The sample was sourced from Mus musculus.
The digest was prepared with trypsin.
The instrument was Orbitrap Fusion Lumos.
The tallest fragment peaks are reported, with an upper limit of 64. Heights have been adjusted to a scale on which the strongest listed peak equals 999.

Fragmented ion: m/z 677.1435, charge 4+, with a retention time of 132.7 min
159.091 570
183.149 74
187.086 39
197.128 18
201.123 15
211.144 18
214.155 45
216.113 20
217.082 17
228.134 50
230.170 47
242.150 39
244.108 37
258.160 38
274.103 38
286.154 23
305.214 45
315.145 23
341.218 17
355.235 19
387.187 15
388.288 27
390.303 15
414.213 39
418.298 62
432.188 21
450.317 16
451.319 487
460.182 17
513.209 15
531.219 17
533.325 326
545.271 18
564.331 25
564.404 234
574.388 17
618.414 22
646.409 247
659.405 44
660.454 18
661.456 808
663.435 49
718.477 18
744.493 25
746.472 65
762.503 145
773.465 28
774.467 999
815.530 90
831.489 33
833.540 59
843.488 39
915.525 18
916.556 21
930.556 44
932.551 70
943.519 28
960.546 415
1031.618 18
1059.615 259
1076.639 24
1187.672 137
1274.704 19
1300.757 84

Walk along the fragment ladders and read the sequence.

Precursor (4+) at m/z 677.1435: neutral mass 2704.545 Da.

The y series goes from the C-terminus, and its starting value is water plus a proton (19.018):
y1 451.319: +432.301 = K(+304.21)
y2 564.404: +113.085 = L/I
y3 661.456: +97.052 = P
y4 762.503: +101.047 = T
y5 833.540: +71.037 = A
y7 1076.639: +243.099 = a gap consistent with D + Q, or E + N, or G + W
Spacing between the final y ion and MH+: 1628.91 = a stretch of undetermined residues

b series, read from the N-terminus, starting from a proton (1.007):
b1 418.298: +417.291 = L/I with the terminal +304.21
b2 533.325: +115.027 = D
b3 646.409: +113.084 = L/I
b4 774.467: +128.058 = Q
b5 960.546: +186.079 = W
b6 1059.615: +99.069 = V
b7 1187.672: +128.057 = Q
b8 1300.757: +113.085 = L/I

Between the cleavages of b 1300.757 and y 1076.639, by the precursor mass: 329.16 = a stretch of undetermined residues

From these steps alone: [TMTpro]-LDLQWVQL(329.16 Da)(243.099 Da)ATPLK[TMTpro]. Any L could be I.

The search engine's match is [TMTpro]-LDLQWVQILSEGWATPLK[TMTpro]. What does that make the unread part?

Gap 329.16 -> LSE (329.159)
Gap 243.099 -> GW (243.101)
The peptide's calculated mass is 2704.545 Da.

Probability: 0.99
Annotation: 451.32 (y1) | 564.40 (y2) | 661.46 (y3) | 762.50 (y4) | 833.54 (y5) | 1076.64 (y7) | 418.30 (b1) | 533.33 (b2) | 646.41 (b3) | 774.47 (b4) | 960.55 (b5) | 1059.62 (b6) | 1187.67 (b7) | 1300.76 (b8) | 744.49 (y4-H2O) | 815.53 (y5-H2O) | 1274.70 (y9-H2O) | 943.52 (b5-NH3) | 390.30 (a1) | 618.41 (a3) | 746.47 (a4) | 932.55 (a5) | 1031.62 (a6) | 183.15 (int PL-CO) | 201.12 (int LS) | 211.14 (int PL) | 214.16 (int LQ-CO) | 216.11 (int GW-CO) | 217.08 (int SE) | 228.13 (int VQ) | 242.15 (int LQ) | 244.11 (int GW) | 258.16 (int WV-CO) | 274.10 (int SEG) | 286.15 (int WV) | 315.15 (int QW) | 341.22 (int VQI) | 355.24 (int QIL) | 387.19 (int LSEG) | 414.21 (int QWV) | 460.18 (int SEGW) | 159.09 (imm(W)) | 305.21 (tag ion)